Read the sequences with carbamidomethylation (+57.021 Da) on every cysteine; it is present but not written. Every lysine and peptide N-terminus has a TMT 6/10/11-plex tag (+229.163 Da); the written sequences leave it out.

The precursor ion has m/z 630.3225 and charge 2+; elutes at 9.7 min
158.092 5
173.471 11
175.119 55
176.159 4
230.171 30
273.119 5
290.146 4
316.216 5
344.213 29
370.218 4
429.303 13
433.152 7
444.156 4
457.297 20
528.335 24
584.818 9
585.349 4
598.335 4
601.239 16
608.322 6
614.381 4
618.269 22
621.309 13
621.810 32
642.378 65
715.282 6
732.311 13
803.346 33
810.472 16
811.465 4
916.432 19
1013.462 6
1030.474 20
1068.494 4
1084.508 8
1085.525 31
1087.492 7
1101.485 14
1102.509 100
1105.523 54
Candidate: NIANPACDR, probability 99%
Modified residues: only the fixed ones; Calculated monoisotopic mass: 1258.6291 Da; Share of listed intensity explained: 63%; Cleavages seen: 7 of 8; Residues the ladder does not order: P5-A6
Peaks accounted for:
158.092 y1-17
175.119 y1
230.171 intact tag
273.119 y2-17
290.146 y2
316.216 a1
344.213 b1
429.303 a2
433.152 y3-17
444.156 PACD internal
457.297 b2
528.335 b3
601.239 y5-17
614.381 a4
618.269 y5
621.810 precursor-17^2
642.378 b4
715.282 y6-17
732.311 y6
803.346 y7
810.472 b6
916.432 y8
1068.494 b8-17
1085.525 b8

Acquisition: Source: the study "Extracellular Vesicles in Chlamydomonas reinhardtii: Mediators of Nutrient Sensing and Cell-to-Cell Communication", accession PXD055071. Species sampled: Chlamydomonas reinhardtii. Experimental condition: material: extracellular vesicles from culture medium. Cleaved with trypsin. Which instrument and fragmentation? Orbitrap Fusion and HCD.